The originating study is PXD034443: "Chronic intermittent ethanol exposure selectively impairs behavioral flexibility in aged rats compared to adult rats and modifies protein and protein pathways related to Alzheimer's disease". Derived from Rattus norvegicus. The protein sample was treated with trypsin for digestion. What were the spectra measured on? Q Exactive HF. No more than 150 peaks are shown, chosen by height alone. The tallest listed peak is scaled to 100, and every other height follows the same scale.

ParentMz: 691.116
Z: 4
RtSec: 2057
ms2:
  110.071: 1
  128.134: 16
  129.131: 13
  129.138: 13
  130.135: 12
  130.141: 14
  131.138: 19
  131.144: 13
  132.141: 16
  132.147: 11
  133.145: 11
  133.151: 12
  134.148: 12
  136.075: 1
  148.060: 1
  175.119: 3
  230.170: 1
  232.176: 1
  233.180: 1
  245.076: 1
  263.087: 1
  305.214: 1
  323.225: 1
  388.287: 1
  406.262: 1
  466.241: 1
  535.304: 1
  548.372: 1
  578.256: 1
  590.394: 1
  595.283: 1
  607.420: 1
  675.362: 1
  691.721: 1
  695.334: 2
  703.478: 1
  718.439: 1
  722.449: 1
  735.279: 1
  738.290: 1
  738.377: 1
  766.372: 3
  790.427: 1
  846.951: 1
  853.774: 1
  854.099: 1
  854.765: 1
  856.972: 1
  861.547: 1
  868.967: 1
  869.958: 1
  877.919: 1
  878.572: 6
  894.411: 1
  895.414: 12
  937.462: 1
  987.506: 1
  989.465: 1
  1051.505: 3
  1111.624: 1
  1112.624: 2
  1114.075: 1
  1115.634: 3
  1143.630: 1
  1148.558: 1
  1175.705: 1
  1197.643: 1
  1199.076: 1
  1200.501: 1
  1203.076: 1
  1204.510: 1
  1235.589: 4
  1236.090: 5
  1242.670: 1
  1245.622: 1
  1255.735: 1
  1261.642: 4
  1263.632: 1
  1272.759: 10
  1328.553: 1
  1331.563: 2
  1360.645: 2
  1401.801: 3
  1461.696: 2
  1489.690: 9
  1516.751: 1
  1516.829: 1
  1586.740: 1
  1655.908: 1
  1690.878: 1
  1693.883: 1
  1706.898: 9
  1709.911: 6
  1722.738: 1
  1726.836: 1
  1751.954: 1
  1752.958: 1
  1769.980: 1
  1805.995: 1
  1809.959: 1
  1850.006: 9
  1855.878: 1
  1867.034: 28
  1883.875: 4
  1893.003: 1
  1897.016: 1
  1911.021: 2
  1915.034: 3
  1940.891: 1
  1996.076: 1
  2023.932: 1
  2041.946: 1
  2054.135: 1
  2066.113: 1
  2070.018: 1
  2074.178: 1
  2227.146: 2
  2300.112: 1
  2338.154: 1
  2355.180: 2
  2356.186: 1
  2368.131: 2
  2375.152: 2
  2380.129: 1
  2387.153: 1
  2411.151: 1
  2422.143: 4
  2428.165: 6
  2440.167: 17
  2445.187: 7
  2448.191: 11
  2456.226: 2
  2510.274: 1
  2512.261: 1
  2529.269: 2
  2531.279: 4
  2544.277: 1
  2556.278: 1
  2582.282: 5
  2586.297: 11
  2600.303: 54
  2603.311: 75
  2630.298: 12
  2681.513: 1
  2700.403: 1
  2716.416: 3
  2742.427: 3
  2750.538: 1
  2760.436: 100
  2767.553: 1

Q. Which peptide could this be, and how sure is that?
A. (tmtpro)-TEC(cam)AEPPRDEPPAEGTLK(tmtpro)R (prob. 0.99)

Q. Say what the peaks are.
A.
1867.03 → y14
131.14 → tag reporter
132.14 → tag reporter
128.13 → tag reporter
130.14 → tag reporter
131.14 → tag reporter
129.14 → tag reporter
129.13 → tag reporter
134.15 → tag reporter
133.15 → tag reporter
895.41 → b5
130.14 → tag reporter
133.15 → tag reporter
132.15 → tag reporter
1272.76 → y9
1850.01 → y14-NH3
1489.69 → b10
878.57 → y5
1883.88 → b14
175.12 → y1
1401.80 → y10
766.37 → b4
1360.65 → b9
2227.15 → y17
1461.70 → a10
695.33 → b3
1175.71 → y8
535.30 → b2
877.92 → b13^2+
595.28 → internal-PPRDE
1516.83 → y11
1586.74 → b11
590.39 → y2-NH3
305.21 → whole tag
2041.95 → b16
1940.89 → b15
406.26 → b1
1769.98 → y13
2023.93 → b16-H2O
1245.62 → b8
1114.08 → y17^2+
1855.88 → a14
1996.08 → y15
738.38 → a4
1255.74 → y9-NH3
861.55 → y5-NH3
607.42 → y2
703.48 → y3-NH3
466.24 → internal-PPRD
1655.91 → y12-NH3